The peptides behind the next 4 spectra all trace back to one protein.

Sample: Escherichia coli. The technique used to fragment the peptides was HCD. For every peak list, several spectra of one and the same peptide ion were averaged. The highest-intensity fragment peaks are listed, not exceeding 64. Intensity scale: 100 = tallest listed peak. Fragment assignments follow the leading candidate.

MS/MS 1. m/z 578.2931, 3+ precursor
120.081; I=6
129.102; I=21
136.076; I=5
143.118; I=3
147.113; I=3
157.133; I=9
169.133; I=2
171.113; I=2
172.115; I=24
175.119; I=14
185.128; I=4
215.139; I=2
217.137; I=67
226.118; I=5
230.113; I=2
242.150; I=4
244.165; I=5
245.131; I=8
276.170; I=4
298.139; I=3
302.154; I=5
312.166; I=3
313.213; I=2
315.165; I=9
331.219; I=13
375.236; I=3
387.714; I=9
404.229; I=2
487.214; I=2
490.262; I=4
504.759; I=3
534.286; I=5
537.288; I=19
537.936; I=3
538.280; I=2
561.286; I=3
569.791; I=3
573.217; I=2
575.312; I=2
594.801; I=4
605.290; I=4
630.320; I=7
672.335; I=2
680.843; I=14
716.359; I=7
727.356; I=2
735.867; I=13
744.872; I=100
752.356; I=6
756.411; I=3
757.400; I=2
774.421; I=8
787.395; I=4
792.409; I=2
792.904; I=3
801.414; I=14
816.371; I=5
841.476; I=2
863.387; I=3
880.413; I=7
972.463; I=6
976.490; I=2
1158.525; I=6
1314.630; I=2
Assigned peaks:
  143.12 int. IG-CO
  157.13 int. AI-CO
  171.11 int. IG
  175.12 y1
  185.13 int. AI
  217.14 a2
  230.11 int. GAT
  242.15 int. IGA
  245.13 b2
  302.15 b3
  313.21 y2-H2O
  315.17 int. DKA
  331.22 y2
  387.71 y6^2+
  537.29 y9^2+
  594.80 y10^2+
  630.32 y11^2+
  672.34 y12-NH3^2+
  680.84 y12^2+
  716.36 y13^2+
  735.87 y14-H2O^2+
  744.87 y14^2+
  756.41 y6-H2O
  757.40 y6-NH3
  774.42 y6
  792.41 y15-H2O^2+
  792.90 y15-NH3^2+
  801.41 y15^2+
Call: MIGATADAIDKAEDRR
Posterior probability: 0.99
Could also be: none close

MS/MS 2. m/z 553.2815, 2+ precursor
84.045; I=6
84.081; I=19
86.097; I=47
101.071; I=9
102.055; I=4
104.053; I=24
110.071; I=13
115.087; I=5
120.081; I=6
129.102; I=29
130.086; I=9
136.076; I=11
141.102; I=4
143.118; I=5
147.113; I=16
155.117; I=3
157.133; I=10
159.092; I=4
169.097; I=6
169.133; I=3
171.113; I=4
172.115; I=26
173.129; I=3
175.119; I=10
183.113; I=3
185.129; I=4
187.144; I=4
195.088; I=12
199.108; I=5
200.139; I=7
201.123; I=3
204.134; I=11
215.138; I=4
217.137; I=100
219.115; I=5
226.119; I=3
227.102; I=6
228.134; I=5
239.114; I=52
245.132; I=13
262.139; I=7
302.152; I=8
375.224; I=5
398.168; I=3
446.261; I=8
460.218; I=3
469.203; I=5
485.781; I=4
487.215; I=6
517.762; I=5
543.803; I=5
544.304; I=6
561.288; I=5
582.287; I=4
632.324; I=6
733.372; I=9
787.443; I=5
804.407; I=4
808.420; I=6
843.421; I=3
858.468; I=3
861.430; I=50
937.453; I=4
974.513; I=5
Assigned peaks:
  84.08 immonium K-NH3
  86.10 immonium L/I
  104.05 immonium M
  129.10 y1-H2O
  130.09 y1-NH3
  143.12 int. IG-CO
  147.11 y1
  157.13 int. AI-CO
  171.11 int. IG
  185.13 int. AI
  217.14 a2
  245.13 b2
  262.14 y2
  302.15 b3
  375.22 y3
  446.26 y4
  561.29 y5
  632.32 y6
  733.37 y7
  804.41 y8
  843.42 y9-H2O
  861.43 y9
  974.51 y10
Call: MIGATADAIDK
Posterior probability: 0.99
Could also be: none close

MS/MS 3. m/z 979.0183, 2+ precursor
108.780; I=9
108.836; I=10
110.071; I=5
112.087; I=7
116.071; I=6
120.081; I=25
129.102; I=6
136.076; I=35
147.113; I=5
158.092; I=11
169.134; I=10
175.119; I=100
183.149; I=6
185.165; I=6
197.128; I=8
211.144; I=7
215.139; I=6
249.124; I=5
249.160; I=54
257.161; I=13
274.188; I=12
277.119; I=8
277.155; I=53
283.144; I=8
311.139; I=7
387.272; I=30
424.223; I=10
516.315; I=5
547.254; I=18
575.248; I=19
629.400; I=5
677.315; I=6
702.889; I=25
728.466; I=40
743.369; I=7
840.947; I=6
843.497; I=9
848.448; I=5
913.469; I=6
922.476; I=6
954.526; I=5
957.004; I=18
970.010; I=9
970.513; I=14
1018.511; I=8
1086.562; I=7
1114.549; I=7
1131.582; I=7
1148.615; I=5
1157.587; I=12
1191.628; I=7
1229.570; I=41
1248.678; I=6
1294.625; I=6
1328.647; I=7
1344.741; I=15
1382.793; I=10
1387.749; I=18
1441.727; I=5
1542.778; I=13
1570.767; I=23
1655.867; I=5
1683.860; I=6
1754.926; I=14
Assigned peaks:
  112.09 immonium R-NH3
  120.08 immonium F
  136.08 immonium Y
  158.09 y1-NH3
  169.13 int. PV-CO
  175.12 y1
  197.13 int. PV
  215.14 int. TL
  249.16 a2
  257.16 y2-NH3
  274.19 y2
  277.16 b2
  283.14 int. YF-CO
  311.14 int. YF
  387.27 y3
  424.22 b3
  516.32 y4
  547.25 a4
  575.25 b4
  629.40 y5
  728.47 y6
  840.95 y14^2+
  843.50 y7
  913.47 y15-H2O^2+
  922.48 y15^2+
  954.53 y8-H2O
  970.01 parent-H2O^2+
  970.51 parent-NH3^2+
  1086.56 a9
  1114.55 b9
  1229.57 b10
  1328.65 b11
  1382.79 y12
  1441.73 b12
  1542.78 a13
  1570.77 b13
  1655.87 a14
  1683.86 b14
Call: LYFEPVTLEDVLEIVR with a sodium ion in place of a proton (+21.982 Da) (unlocalised)
Posterior probability: 0.99
Could also be: none close

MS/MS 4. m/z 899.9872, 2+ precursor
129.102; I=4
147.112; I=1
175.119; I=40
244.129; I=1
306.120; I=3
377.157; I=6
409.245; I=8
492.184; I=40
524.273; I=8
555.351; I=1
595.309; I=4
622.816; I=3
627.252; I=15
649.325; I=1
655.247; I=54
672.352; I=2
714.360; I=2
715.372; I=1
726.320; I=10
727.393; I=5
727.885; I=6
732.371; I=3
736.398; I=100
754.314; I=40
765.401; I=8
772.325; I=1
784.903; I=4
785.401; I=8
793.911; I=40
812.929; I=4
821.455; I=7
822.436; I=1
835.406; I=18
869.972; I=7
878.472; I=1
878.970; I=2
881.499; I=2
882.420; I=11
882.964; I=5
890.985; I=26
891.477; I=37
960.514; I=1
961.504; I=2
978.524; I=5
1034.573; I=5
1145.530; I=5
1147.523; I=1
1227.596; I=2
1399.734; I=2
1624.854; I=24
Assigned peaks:
  175.12 y1
  244.13 int. N(+0.98)K
  555.35 b5
  622.82 y10^2+
  672.35 y11^2+
  727.39 y12-H2O^2+
  727.89 y12-NH3^2+
  736.40 y12^2+
  765.40 y6
  784.90 y13-H2O^2+
  785.40 y13-NH3^2+
  793.91 y13^2+
  812.93 b14^2+
  821.46 b7
  878.47 b8
  890.99 parent-H2O^2+
  891.48 parent-NH3^2+
  960.51 y8-H2O
  961.50 y8-NH3
  978.52 y8
  1034.57 b9
  1227.60 y10-NH3
  1624.85 b14
Call: LVN(+0.98)KVHEGRPHIQDR
Posterior probability: 0.99
Could also be: none close

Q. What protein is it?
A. Carbamoyl phosphate synthase large chain (carB, P00968).

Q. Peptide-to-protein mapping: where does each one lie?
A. MIGATADAIDK (115-125), MIGATADAIDKAEDRR (115-130), LYFEPVTLEDVLEIVR (616-631), LVNKVHEGRPHIQDR (990-1004).

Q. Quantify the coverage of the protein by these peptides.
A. covered=47; length=1073 residues; coverage=4%